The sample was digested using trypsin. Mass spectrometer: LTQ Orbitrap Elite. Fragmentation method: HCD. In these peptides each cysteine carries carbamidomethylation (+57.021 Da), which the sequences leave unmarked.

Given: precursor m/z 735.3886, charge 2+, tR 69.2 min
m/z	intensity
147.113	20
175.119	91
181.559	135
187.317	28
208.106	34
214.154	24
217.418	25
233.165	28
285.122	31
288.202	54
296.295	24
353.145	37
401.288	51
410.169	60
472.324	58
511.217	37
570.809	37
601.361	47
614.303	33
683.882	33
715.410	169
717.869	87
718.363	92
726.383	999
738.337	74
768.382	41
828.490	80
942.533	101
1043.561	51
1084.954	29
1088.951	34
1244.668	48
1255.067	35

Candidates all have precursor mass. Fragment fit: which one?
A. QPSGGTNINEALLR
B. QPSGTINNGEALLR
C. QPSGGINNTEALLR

A
Matched b and y ions by option: 9 for A, 6 for B and 6 for C.

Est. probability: 99%
Ions assigned:
175.119 → y1
208.106 → b2-18
288.202 → y2
353.145 → b4-17
401.288 → y3
410.169 → b5-17
472.324 → y4
511.217 → b6-17
570.809 → y11-17^2
601.361 → y5
715.410 → y6
726.383 → prec-18^2
738.337 → b8-17
828.490 → y7
942.533 → y8
1244.668 → y12